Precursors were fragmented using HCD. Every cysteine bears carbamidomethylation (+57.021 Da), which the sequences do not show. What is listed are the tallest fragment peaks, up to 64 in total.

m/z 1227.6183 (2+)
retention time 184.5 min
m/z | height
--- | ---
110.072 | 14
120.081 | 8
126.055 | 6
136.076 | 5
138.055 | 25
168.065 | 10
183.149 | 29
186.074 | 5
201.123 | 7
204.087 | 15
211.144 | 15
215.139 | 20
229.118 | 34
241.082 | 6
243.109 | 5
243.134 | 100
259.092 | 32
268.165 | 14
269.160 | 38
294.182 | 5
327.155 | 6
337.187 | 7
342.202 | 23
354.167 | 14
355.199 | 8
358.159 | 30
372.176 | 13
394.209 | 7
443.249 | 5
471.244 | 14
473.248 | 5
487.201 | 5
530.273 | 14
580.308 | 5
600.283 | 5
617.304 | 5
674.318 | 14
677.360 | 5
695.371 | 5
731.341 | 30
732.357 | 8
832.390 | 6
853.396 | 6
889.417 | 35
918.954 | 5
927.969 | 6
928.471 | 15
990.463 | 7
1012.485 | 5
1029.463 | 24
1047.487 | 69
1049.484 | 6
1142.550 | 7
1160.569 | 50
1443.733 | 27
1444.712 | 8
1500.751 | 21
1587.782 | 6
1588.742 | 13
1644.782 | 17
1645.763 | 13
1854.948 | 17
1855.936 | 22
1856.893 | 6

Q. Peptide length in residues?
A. Residues: 26.

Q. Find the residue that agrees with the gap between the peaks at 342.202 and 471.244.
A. Measured gap 129.042 versus residue mass 129.043: a match to glutamate (E).

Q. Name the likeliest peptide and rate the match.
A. LEVEEPLGSGPSVLGTGTGGSGGFHL
Assignment confidence: high, 99%

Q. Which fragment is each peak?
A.
mz,ion
110.072,H immonium
120.081,F immonium
183.149,int(PL-CO)
201.123,int(EV-CO)
211.144,int(PL)
215.139,a2
229.118,int(EV)
241.082,int(EE-H2O)
243.134,b2
259.092,int(EE)
268.165,int(PLG)
269.160,y2
342.202,b3
355.199,int(PLGS)
358.159,int(EVE)
443.249,a4
471.244,b4
473.248,y4
487.201,int(EVEE)
530.273,y5
600.283,b5
617.304,y6
674.318,y7
731.341,y8
832.390,y9
889.417,y10
918.954,y21-H2O^2+
927.969,y21^2+
990.463,y11
1029.463,y12-H2O
1047.487,y12
1142.550,y13-H2O
1160.569,y13
1443.733,y16
1500.751,y17
1587.782,y18
1644.782,y19
1854.948,y21
1855.936,y21 iso1

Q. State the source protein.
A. Lamin-B2 (LMNB2, Q03252), residues 439 to 464.

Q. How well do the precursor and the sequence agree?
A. theoretical_mz=1227.6110; error=+6.0 ppm.

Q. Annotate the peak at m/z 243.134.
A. The ion observed at m/z 243.134 is b2. It represents the first 2 residues (LE), charge 1+.

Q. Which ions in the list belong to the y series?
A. y2, y4, y5, y6, y7, y8, y9, y10, y11, y12, y13, y16, y17, y18, y19 and y21.